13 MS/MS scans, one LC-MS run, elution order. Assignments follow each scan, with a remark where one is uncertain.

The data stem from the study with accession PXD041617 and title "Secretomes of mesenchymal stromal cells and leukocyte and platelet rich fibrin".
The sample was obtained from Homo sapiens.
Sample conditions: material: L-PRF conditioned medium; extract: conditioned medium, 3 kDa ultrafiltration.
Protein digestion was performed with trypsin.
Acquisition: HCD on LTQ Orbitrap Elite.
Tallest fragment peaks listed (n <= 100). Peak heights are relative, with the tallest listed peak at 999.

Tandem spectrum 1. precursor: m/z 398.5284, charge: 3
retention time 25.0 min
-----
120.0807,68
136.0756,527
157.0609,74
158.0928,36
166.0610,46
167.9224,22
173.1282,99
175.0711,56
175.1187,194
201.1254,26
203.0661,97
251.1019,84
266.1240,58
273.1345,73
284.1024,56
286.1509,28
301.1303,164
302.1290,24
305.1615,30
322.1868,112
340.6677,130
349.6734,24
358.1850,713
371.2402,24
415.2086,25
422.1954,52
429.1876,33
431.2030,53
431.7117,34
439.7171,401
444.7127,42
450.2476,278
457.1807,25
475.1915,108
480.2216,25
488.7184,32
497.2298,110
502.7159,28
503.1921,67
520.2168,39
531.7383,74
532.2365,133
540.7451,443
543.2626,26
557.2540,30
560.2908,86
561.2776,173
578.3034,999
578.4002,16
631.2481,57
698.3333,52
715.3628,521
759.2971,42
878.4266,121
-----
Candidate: ISDYHQQFR - high, 99%
Formula: C53H76N16O16
Calculated mass: 1192.5625 Da
Precursor mass error: +0.7 ppm
Cleavages seen: 8 of 8
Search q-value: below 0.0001
Organism: Homo sapiens
Assignments: y1+ (175.1187), y2+ (322.1868), y3+ (450.2476), y4+ (578.3034), y5+ (715.3628), y5++ (358.1850), y6+ (878.4266), y6++ (439.7171), y7++ (497.2298), y8++ (540.7451), b2+ (201.1254), y1-NH3+ (158.0928), y2-NH3+ (305.1615), y4-H2O+ (560.2908), y4-NH3+ (561.2776), y5-NH3+ (698.3333), y5-NH3++ (349.6734), y6-NH3++ (431.2030), y7-NH3++ (488.7184), y8-H2O++ (531.7383), y8-NH3++ (532.2365), a2+ (173.1282), SD-CO internal (175.0711), SD internal (203.0661), HQ internal (266.1240), YH-CO internal (273.1345), YH internal (301.1303), YHQ internal (429.1876), immonium F (120.0807), immonium Y (136.0756)

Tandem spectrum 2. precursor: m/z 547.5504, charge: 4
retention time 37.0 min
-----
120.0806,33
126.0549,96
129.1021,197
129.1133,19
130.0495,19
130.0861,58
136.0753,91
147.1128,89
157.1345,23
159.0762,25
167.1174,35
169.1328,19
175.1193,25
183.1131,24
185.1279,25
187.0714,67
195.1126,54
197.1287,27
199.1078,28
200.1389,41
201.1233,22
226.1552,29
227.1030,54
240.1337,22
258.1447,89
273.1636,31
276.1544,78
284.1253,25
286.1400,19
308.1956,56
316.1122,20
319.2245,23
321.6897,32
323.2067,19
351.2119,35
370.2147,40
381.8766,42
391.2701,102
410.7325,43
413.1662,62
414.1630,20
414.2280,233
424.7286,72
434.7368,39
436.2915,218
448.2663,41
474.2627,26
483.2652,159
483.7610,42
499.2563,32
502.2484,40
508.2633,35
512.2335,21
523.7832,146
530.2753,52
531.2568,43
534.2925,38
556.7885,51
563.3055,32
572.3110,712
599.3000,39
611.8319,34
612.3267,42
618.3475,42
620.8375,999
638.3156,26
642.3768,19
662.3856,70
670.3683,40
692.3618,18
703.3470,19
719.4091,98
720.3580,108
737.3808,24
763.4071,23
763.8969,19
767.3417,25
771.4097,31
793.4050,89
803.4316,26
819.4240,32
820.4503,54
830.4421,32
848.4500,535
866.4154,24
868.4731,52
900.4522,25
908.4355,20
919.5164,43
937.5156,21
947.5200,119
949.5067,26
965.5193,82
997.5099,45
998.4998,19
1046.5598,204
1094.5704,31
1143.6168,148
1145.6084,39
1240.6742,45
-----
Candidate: KPPLPEGEVPPPRPPPPEEK - high, 99%
Formula: C101H159N25O29
Calculated mass: 2186.1736 Da
Precursor mass error: -0.5 ppm
Cleavages seen: 15 of 19
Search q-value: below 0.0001
Organism: Homo sapiens
Assignments: y1+ (147.1128), y2+ (276.1544), y4+ (502.2484), y5+ (599.3000), y7+ (793.4050), y8+ (949.5067), y9+ (1046.5598), y9++ (523.7832), y10+ (1143.6168), y10++ (572.3110), y10+++ (381.8766), y11+ (1240.6742), y11++ (620.8375), y11+++ (414.2280), y12++ (670.3683), y14++ (763.4071), b2+ (226.1552), b3+ (323.2067), b4+ (436.2915), b6+ (662.3856), b7+ (719.4091), b8+ (848.4500), b8++ (424.7286), b9+ (947.5200), b9++ (474.2627), y1-H2O+ (129.1021), y1-NH3+ (130.0861), y2-H2O+ (258.1447), y10-H2O++ (563.3055), y11-H2O++ (611.8319), y11-NH3++ (612.3267), b8-H2O+ (830.4421), a8+ (820.4503), EG-CO internal (159.0762), PP-CO internal (167.1174), VP-CO internal (169.1328), EG internal (187.0714), PP internal (195.1126), VP internal (197.1287), PE-CO internal (199.1078), PE internal (227.1030), PEG internal (284.1253), GEV internal (286.1400), PPL internal (308.1956), EGE internal (316.1122), PPR internal (351.2119), PEGE internal (413.1662), PPPR internal (448.2663), PEGEV internal (512.2335), PPLPE internal (534.2925), immonium R (129.1133)

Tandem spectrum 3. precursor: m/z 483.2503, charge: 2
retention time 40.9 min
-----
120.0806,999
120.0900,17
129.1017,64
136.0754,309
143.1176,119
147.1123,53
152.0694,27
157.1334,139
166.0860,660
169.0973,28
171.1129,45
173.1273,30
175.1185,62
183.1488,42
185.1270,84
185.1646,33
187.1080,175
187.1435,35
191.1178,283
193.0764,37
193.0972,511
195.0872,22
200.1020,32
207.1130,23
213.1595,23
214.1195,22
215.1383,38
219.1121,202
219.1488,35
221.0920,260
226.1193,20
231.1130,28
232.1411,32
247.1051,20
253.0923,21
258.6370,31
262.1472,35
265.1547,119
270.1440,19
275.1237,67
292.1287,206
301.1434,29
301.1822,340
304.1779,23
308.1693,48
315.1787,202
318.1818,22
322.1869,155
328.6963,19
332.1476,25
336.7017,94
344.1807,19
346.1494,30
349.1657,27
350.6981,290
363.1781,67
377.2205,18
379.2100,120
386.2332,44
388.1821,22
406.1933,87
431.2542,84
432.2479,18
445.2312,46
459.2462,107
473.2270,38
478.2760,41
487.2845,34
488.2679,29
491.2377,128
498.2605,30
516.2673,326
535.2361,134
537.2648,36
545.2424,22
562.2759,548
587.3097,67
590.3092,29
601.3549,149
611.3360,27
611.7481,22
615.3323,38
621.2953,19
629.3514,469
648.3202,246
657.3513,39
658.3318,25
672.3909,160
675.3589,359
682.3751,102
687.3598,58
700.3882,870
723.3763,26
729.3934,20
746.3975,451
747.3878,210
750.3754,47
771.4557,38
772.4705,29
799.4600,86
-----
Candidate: AFVLEGSDK - fairly high, 85%
Formula: C43H68N10O15
Calculated mass: 964.4866 Da
Precursor mass error: -0.5 ppm
Cleavages seen: 5 of 8
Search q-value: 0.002
Organism: Homo sapiens
Assignments: y1+ (147.1123), y4+ (406.1933), y5+ (535.2361), y6+ (648.3202), y7+ (747.3878), b2+ (219.1121), b3+ (318.1818), y1-H2O+ (129.1017), y3-NH3+ (332.1476), y4-H2O+ (388.1821), y4-NH3++ (195.0872), a2+ (191.1178), immonium F (120.0806)

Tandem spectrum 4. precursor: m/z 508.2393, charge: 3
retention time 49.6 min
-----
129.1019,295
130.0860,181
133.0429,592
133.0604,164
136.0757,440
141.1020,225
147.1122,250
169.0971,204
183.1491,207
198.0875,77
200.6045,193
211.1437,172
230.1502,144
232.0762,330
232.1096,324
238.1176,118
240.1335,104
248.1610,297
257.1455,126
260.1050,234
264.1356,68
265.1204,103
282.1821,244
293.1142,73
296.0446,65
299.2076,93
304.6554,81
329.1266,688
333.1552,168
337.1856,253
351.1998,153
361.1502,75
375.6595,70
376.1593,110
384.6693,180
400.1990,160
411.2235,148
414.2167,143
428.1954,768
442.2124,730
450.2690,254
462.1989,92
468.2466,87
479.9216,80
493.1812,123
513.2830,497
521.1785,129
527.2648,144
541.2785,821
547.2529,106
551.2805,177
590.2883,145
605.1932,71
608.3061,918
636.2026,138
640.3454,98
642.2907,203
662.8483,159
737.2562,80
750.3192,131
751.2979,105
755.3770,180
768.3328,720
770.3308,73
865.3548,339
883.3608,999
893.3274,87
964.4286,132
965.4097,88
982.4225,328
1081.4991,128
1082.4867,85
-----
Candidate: LPAC[+57.0215]VVDC[+57.0215]GT[-18.0106]GYTK - fairly high, 90%
Formula: C65H103N17O21S2
Calculated mass: 1521.6956 Da
Precursor mass error: +0.3 ppm
Cleavages seen: 12 of 13
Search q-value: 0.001
Organism: Homo sapiens
Assignments: y1+ (147.1122), y2+ (248.1610), y3+ (411.2235), y4+ (468.2466), y5+ (551.2805), y6+ (608.3061), y6++ (304.6554), y7+ (768.3328), y7++ (384.6693), y8+ (883.3608), y9+ (982.4225), y10+ (1081.4991), b2+ (211.1437), b3+ (282.1821), b4+ (442.2124), b5+ (541.2785), b6+ (640.3454), b7+ (755.3770), y1-H2O+ (129.1019), y1-NH3+ (130.0860), y2-H2O+ (230.1502), y6-H2O+ (590.2883), y7-H2O+ (750.3192), y7-NH3+ (751.2979), y7-H2O++ (375.6595), y7-NH3++ (376.1593), y8-H2O+ (865.3548), y9-H2O+ (964.4286), y9-NH3+ (965.4097), a2+ (183.1491), a4+ (414.2167), a5+ (513.2830), PA-CO internal (141.1020), PA internal (169.0971), GT[-18.0106]G internal (198.0875), AC[+57.0215] internal (232.0762), C[+57.0215]V-CO internal (232.1096), C[+57.0215]V internal (260.1050), YT internal (265.1204), PAC[+57.0215] internal (329.1266), GT[-18.0106]GY internal (361.1502), PAC[+57.0215]V internal (428.1954), PAC[+57.0215]VV internal (527.2648), PAC[+57.0215]VVD internal (642.2907), immonium C(cam) (133.0429), immonium Y (136.0757)

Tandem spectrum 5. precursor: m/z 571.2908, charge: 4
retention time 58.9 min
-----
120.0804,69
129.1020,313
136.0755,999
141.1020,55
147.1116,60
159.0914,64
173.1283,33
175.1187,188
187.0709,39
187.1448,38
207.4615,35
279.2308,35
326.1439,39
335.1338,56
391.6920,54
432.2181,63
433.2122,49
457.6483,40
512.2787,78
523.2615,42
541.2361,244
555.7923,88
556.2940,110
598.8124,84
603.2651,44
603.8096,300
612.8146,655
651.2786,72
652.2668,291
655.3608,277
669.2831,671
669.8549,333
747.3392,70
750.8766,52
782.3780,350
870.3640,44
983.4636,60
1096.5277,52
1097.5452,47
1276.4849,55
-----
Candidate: KLISVDTEHSNIYLQN[-17.0265]GPDR - very low, 35%
Assignments: y1+ (175.1187), y5+ (541.2361), y7+ (782.3780), y7++ (391.6920), b9++ (512.2787), b10++ (555.7923), b11++ (612.8146), y6-H2O+ (651.2786), y6-NH3+ (652.2668), y6-H2O++ (326.1439), b11-H2O++ (603.8096), immonium Y (136.0755), b10++ 13C (556.2940)

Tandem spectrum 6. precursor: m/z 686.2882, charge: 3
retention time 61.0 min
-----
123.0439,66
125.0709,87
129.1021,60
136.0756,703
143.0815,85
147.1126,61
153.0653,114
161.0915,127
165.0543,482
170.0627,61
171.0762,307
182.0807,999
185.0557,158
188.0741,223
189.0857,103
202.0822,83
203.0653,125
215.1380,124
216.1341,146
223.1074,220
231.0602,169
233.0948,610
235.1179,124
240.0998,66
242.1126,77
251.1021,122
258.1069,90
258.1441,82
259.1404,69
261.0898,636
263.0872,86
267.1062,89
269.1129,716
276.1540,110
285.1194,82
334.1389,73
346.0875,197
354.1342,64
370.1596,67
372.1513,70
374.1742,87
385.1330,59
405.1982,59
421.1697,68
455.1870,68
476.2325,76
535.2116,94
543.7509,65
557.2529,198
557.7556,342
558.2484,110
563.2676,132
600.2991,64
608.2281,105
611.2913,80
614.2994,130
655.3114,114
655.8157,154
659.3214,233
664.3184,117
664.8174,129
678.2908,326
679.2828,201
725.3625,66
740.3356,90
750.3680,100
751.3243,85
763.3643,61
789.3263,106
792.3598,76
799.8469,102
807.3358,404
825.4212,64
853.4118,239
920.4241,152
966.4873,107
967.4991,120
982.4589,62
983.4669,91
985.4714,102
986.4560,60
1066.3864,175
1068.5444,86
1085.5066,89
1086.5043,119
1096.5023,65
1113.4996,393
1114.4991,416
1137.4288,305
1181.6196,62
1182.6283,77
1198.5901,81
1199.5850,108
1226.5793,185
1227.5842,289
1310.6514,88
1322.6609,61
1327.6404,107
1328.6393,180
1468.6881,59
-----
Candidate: DDDLPHDEEALEDSAEEK - high, 99%
Formula: C83H125N21O40
Calculated mass: 2055.8393 Da
Precursor mass error: +1.7 ppm
Cleavages seen: 13 of 17
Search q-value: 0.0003
Organism: Homo sapiens
Assignments: y1+ (147.1126), y2+ (276.1540), y3+ (405.1982), y4+ (476.2325), y5+ (563.2676), y6+ (678.2908), y7+ (807.3358), y8+ (920.4241), y13++ (751.3243), y14++ (799.8469), b2+ (231.0602), b3+ (346.0875), b9+ (1066.3864), b10+ (1137.4288), y1-H2O+ (129.1021), y2-H2O+ (258.1441), y7-H2O+ (789.3263), a2+ (203.0653)

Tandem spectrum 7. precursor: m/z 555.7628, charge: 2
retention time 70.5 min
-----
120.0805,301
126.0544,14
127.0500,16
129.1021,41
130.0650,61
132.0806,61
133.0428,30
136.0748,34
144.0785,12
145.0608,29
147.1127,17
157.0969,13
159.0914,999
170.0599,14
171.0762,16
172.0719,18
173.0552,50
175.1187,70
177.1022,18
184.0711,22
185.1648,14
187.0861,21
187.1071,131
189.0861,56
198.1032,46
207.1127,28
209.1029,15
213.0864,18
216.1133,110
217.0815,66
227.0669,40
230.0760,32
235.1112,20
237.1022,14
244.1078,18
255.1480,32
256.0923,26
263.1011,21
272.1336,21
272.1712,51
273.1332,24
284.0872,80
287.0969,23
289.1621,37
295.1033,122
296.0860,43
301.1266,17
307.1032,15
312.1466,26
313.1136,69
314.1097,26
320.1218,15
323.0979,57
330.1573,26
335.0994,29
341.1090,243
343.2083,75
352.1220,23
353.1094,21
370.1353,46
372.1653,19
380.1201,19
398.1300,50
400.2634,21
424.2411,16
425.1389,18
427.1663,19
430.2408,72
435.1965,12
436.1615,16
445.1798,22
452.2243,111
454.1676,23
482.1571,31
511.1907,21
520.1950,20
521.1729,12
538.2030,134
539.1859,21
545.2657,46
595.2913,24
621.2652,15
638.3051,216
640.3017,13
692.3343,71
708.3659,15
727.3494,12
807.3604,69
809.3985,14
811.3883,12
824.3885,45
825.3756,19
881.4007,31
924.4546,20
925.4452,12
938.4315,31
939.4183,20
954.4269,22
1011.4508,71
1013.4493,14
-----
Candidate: VGFDFDGTPR - fairly high, 95%
Formula: C50H71N13O16
Calculated mass: 1109.5142 Da
Precursor mass error: -2.8 ppm
Cleavages seen: 8 of 9
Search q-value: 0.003
Organism: Homo sapiens
Assignments: y1+ (175.1187), y2+ (272.1712), y4+ (430.2408), y5+ (545.2657), y5++ (273.1332), y6+ (692.3343), y7+ (807.3604), y8+ (954.4269), y9+ (1011.4508), b2+ (157.0969), y2-NH3+ (255.1480), a2+ (129.1021), immonium F (120.0805)

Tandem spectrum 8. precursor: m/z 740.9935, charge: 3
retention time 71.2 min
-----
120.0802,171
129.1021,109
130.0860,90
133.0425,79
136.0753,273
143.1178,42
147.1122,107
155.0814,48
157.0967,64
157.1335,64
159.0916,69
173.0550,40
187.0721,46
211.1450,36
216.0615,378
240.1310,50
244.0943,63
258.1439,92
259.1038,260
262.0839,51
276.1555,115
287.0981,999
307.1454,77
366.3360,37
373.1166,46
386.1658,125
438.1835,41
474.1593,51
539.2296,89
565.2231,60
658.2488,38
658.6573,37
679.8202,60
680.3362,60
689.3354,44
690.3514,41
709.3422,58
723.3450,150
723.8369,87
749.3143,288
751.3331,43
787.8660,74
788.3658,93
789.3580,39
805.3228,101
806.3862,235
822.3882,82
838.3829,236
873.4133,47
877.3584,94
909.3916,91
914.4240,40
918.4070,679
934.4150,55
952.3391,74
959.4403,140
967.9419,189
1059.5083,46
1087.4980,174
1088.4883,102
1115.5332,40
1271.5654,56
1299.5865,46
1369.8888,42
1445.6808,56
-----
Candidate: [+43.0058]-GDAVC[+57.0215]TESGWRPLPSC[+57.0215]EEK - fairly high, 90%
Formula: C91H141N27O34S2
Calculated mass: 2219.9576 Da
Precursor mass error: +0.5 ppm
Cleavages seen: 13 of 18
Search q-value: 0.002
Organism: Homo sapiens
Assignments: y1+ (147.1122), y2+ (276.1555), y4+ (565.2231), y6+ (749.3143), y8+ (959.4403), y9+ (1115.5332), y11++ (679.8202), y12+ (1445.6808), y12++ (723.3450), y13++ (787.8660), y14++ (838.3829), y15++ (918.4070), y16++ (967.9419), b2+ (216.0615), b3+ (287.0981), b4+ (386.1658), y1-H2O+ (129.1021), y1-NH3+ (130.0860), y2-H2O+ (258.1439), y15-H2O++ (909.3916), a3+ (259.1038), DA internal (187.0721), PL internal (211.1450), C[+57.0215]T internal (262.0839), immonium C(cam) (133.0425), immonium W (159.0916), y13++ 13C (788.3658)

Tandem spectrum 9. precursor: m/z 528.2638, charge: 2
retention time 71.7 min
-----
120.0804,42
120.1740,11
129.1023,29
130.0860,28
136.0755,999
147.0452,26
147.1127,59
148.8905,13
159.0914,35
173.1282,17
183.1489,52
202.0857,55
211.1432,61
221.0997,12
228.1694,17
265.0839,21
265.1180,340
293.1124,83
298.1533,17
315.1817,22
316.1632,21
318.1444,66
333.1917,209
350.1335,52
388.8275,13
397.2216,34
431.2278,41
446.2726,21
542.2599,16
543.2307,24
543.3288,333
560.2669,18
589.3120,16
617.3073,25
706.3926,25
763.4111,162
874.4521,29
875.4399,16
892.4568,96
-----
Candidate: YEGYPLWK - high, 99%
Formula: C53H70N10O13
Calculated mass: 1054.5124 Da
Precursor mass error: +0.6 ppm
Cleavages seen: 7 of 7
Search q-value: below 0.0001
Organism: Homo sapiens
Assignments: y1+ (147.1127), y2+ (333.1917), y3+ (446.2726), y4+ (543.3288), y5+ (706.3926), y6+ (763.4111), y7+ (892.4568), b2+ (293.1124), b3+ (350.1335), y1-H2O+ (129.1023), y1-NH3+ (130.0860), y2-H2O+ (315.1817), y2-NH3+ (316.1632), y7-H2O+ (874.4521), a2+ (265.1180), PL-CO internal (183.1489), PL internal (211.1432), GYP internal (318.1444), PLW internal (397.2216), GYPL internal (431.2278), immonium Y (136.0755), immonium W (159.0914)

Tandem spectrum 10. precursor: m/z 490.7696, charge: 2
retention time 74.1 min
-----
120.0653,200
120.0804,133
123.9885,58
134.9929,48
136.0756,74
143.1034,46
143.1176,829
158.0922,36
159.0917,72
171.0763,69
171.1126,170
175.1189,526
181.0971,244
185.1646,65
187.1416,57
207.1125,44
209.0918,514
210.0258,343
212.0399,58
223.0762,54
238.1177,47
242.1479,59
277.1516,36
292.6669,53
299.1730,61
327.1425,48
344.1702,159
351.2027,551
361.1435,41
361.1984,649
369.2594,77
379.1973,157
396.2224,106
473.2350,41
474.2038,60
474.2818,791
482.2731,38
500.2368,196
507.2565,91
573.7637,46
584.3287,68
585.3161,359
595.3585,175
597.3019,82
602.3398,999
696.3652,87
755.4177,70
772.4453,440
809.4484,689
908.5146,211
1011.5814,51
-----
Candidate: [-18.0106]-EPGLQIWR - medium, 75%
Assignments: y1+ (175.1189), y2+ (361.1984), y3+ (474.2818), y4+ (602.3398), y6+ (772.4453), b2+ (209.0918), b4+ (379.1973), b5+ (507.2565), y1-NH3+ (158.0922), y2-NH3+ (344.1702), y4-H2O+ (584.3287), y4-NH3+ (585.3161), y6-NH3+ (755.4177), a2+ (181.0971), a3+ (238.1177), a4+ (351.2027), GL-CO internal (143.1176), GL internal (171.1126), LQ internal (242.1479), GLQ internal (299.1730), PGLQ internal (396.2224), immonium W (159.0917)

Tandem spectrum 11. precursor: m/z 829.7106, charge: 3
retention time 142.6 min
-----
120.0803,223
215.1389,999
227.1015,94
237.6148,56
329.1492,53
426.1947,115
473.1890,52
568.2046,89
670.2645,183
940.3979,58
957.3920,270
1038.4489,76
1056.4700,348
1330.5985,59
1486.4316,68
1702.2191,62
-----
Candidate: EGDHEFLEVPEAQEDVEATFPV - low, 60%
Assignments: y2+ (215.1389), b5+ (568.2046), b8+ (957.3920), b9+ (1056.4700), b9-H2O+ (1038.4489), PE internal (227.1015), EDVE internal (473.1890), PEAQED internal (670.2645), immonium F (120.0803)

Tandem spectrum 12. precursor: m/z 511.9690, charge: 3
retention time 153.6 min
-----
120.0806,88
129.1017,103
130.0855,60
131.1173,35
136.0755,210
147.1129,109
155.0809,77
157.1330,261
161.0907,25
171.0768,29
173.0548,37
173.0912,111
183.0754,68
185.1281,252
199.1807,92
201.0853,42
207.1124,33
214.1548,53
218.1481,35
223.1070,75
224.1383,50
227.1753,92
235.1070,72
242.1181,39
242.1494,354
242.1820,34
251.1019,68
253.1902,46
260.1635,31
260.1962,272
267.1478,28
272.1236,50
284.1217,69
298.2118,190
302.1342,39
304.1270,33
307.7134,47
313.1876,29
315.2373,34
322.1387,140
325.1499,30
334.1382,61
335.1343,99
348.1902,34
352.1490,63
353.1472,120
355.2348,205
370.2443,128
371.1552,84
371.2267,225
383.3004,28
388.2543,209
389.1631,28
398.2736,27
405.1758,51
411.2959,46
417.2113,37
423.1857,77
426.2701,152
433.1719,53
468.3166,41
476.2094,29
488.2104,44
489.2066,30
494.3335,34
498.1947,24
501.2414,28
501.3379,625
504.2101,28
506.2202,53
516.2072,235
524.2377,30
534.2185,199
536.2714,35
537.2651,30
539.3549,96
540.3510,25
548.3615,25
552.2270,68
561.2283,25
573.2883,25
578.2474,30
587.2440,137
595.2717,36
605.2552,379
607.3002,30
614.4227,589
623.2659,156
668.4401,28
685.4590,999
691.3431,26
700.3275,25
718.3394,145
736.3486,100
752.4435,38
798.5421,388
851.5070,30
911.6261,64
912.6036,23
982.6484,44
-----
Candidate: EATSYALLALLQLK - high, 99%
Formula: C71H120N16O21
Calculated mass: 1532.8814 Da
Precursor mass error: +2.5 ppm
Cleavages seen: 12 of 13
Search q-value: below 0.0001
Organism: Homo sapiens
Assignments: y1+ (147.1129), y2+ (260.1962), y3+ (388.2543), y4+ (501.3379), y5+ (614.4227), y5++ (307.7134), y6+ (685.4590), y7+ (798.5421), y8+ (911.6261), b2+ (201.0853), b3+ (302.1342), b4+ (389.1631), b5+ (552.2270), b6+ (623.2659), b7+ (736.3486), y1-H2O+ (129.1017), y1-NH3+ (130.0855), y3-H2O+ (370.2443), y3-NH3+ (371.2267), b2-H2O+ (183.0754), b3-H2O+ (284.1217), b4-H2O+ (371.1552), b5-H2O+ (534.2185), b6-H2O+ (605.2552), b7-H2O+ (718.3394), a2+ (173.0912), a6+ (595.2717), AL-CO internal (157.1330), AL internal (185.1281), LL-CO internal (199.1807), YA-CO internal (207.1124), LQ-CO internal (214.1548), SY-CO internal (223.1070), LL internal (227.1753), YA internal (235.1070), LQ internal (242.1494), SY internal (251.1019), ALL internal (298.2118), SYA-H2O internal (304.1270), SYA internal (322.1387), TSY-H2O internal (334.1382), YAL internal (348.1902), TSY internal (352.1490), LLQ internal (355.2348), LLAL internal (411.2959), ATSY internal (423.1857), ALLQ internal (426.2701), LLQL internal (468.3166), immonium Y (136.0755)

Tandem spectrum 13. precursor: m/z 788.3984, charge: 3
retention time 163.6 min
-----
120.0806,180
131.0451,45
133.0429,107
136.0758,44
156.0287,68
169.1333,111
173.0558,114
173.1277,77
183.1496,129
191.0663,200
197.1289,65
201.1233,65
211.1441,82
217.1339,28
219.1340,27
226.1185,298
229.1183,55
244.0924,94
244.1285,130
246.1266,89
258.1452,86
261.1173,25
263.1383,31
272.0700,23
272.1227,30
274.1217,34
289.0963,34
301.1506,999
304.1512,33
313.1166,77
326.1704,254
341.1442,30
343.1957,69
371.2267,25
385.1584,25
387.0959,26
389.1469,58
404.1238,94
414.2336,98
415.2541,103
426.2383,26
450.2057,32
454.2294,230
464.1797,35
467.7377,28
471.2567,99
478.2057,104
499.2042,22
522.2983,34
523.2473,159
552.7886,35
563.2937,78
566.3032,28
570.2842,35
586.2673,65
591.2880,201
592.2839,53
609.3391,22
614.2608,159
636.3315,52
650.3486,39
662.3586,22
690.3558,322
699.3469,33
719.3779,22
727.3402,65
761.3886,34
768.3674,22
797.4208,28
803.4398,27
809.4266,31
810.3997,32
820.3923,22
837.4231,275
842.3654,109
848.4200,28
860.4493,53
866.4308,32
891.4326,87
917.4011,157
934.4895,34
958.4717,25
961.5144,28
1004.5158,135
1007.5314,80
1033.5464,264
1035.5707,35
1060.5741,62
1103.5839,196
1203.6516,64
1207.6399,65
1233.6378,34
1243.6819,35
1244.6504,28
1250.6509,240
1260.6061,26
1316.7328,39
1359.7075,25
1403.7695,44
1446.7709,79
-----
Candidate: [+43.0058]-SLGLPENHIVFPVPIDQC[+57.0215]IDG - fairly high, 90%
Formula: C105H163N27O33S
Calculated mass: 2362.1627 Da
Precursor mass error: +4.5 ppm
Cleavages seen: 12 of 20
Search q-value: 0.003
Organism: Homo sapiens
Assignments: y2+ (191.0663), y3+ (304.1512), y4+ (464.1797), y8+ (917.4011), b1+ (131.0451), b2+ (244.1285), b3+ (301.1506), b4+ (414.2336), b8+ (891.4326), b9+ (1004.5158), b10+ (1103.5839), b11+ (1250.6509), b13+ (1446.7709), y2-H2O+ (173.0558), b2-H2O+ (226.1185), b11-NH3+ (1233.6378), PID internal (326.1704), PEN internal (341.1442), C[+57.0215]ID internal (389.1469), DQC[+57.0215] internal (404.1238), LPEN internal (454.2294), PENH internal (478.2057), PENHI internal (591.2880), PIDQC[+57.0215] internal (614.2608), PVPIDQ internal (650.3486), PENHIV internal (690.3558), PIDQC[+57.0215]I internal (727.3402), immonium F (120.0806), immonium C(cam) (133.0429)